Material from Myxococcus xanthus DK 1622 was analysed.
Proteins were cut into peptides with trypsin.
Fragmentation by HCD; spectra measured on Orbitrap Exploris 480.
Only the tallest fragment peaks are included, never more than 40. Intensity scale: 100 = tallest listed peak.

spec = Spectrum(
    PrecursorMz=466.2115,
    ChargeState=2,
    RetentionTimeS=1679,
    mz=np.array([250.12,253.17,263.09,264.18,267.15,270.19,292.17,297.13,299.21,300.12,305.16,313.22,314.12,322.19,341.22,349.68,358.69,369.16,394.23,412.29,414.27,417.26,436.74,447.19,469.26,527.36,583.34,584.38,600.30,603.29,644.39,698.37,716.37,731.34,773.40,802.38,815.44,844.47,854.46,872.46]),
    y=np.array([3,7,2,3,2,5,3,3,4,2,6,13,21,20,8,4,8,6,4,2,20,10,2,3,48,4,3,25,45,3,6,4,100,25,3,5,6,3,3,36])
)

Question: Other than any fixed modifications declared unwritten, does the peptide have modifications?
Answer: None to report.

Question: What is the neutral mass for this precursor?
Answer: The neutral mass is 930.408 Da, from (m/z − 1.00728) × 2.

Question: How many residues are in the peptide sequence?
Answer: 7 residues long.

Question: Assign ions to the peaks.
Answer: y2 322.19 | y3 469.26 | y4 600.30 | y5 731.34 | y6 802.38 | y2-NH3 305.16 | b3-H2O 314.12

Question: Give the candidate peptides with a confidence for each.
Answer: EAMMFFR (99%)

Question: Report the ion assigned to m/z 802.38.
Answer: The m/z 802.38 peak is y6, meaning the last 6 residues (AMMFFR), charge 1+.

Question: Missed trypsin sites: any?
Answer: Zero missed sites.